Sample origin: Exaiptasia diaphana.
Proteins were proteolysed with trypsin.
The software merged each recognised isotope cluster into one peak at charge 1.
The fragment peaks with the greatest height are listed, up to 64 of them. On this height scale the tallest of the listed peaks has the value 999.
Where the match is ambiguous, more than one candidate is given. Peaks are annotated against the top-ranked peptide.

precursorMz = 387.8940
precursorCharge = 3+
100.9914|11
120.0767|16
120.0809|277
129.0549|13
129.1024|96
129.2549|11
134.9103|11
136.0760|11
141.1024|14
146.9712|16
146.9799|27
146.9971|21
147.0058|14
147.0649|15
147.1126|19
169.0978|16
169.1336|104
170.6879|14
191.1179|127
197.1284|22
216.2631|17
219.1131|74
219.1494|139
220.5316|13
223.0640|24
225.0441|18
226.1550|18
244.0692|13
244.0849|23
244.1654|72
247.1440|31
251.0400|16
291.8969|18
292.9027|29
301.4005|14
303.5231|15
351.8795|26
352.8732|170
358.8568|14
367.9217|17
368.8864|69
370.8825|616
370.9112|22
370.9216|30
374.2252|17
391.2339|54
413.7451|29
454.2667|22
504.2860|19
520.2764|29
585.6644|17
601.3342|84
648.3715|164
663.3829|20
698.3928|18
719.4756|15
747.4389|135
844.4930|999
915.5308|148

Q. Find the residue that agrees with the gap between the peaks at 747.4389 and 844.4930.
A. The gap amounts to 97.0541; the matching residue is proline (P) at residue mass 97.0528.

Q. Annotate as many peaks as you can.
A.
147.1126  y1
244.1654  y2
391.2339  y3
520.2764  y4
648.3715  y5
747.4389  y6
374.2252  y6^2+
844.4930  y7
915.5308  y8
247.1440  b2
129.1024  y1-18
226.1550  y2-18
413.7451  y7-18^2+
219.1494  a2
141.1024  int AP-28
169.0978  int AP
169.1336  int PV-28
191.1179  int FA-28
197.1284  int PV
219.1131  int FA
454.2667  int PVKE
601.3342  int PVKEF
120.0809  imm. F

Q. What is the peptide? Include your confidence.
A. {"VFAPVKEFPK": 0.99}

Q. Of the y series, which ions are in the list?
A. y1, y2, y3, y4, y5, y6, y7 and y8.